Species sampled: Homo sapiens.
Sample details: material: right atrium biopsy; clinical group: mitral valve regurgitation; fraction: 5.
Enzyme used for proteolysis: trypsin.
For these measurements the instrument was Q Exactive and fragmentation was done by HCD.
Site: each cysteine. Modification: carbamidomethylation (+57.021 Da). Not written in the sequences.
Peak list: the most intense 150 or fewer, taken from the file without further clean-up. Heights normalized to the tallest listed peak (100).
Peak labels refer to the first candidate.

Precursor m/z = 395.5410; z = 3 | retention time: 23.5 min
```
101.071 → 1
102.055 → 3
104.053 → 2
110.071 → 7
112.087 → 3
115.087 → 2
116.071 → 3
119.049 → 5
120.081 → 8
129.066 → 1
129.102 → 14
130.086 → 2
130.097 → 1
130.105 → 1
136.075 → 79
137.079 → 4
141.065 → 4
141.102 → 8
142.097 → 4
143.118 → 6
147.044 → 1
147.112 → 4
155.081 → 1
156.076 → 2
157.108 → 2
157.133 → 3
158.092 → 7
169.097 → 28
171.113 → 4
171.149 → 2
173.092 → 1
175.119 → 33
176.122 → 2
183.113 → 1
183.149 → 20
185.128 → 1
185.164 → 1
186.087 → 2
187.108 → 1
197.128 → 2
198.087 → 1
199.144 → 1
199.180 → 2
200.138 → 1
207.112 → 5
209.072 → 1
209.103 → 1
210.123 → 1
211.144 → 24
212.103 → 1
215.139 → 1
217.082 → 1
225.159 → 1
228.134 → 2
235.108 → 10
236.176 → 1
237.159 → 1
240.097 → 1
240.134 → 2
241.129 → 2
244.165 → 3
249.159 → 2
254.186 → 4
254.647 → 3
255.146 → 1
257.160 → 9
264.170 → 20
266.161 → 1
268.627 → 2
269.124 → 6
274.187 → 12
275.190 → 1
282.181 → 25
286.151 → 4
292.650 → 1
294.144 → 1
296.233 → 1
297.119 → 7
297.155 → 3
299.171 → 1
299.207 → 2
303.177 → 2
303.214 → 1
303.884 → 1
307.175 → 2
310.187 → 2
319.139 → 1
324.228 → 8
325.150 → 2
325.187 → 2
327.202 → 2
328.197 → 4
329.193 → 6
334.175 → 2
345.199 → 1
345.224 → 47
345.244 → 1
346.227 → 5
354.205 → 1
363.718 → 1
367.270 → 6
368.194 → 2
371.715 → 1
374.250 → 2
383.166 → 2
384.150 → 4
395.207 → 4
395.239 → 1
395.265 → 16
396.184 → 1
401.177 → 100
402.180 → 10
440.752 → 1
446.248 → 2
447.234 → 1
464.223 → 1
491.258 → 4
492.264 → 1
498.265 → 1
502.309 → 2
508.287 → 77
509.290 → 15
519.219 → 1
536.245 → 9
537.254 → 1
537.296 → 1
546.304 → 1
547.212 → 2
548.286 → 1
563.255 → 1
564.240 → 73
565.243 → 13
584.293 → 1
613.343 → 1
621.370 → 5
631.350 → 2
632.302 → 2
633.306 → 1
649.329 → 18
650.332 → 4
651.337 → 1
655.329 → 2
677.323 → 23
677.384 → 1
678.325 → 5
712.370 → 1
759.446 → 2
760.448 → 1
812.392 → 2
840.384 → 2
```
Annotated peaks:
m/z 175.119: y1
m/z 274.187: y2
m/z 345.224: y3
m/z 508.287: y4
m/z 254.647: y4²⁺
m/z 621.370: y5
m/z 286.151: b2
m/z 401.177: b3
m/z 564.240: b4
m/z 677.323: b5
m/z 840.384: b6
m/z 157.108: y1-H2O
m/z 158.092: y1-NH3
m/z 257.160: y2-NH3
m/z 328.197: y3-NH3
m/z 491.258: y4-NH3
m/z 269.124: b2-NH3
m/z 383.166: b3-H2O
m/z 384.150: b3-NH3
m/z 547.212: b4-NH3
m/z 536.245: a4
m/z 649.329: a5
m/z 812.392: a6
m/z 143.118: internal-AV-CO
m/z 171.113: internal-AV
m/z 207.112: internal-YA-CO
m/z 235.108: internal-YA
m/z 334.175: internal-YAV
m/z 102.055: immonium E
m/z 112.087: immonium R-NH3
m/z 136.075: immonium Y
m/z 137.079: immonium Y 13C
m/z 176.122: y1 13C
m/z 255.146: y4²⁺ 13C
m/z 275.190: y2 13C
m/z 346.227: y3 13C
m/z 402.180: b3 13C
m/z 492.264: y4-NH3 13C
m/z 509.290: y4 13C
m/z 537.254: a4 13C
m/z 565.243: b4 13C
m/z 650.332: a5 13C
m/z 651.337: a5 13C2
m/z 678.325: b5 13C
Candidates:
#1 REDYLYAVR, probability 99%
Chemical formula: C53H81N15O16
Monoisotopic mass: 1183.5986 Da
Precursor error: +2.2 ppm
Matched intensity: 65%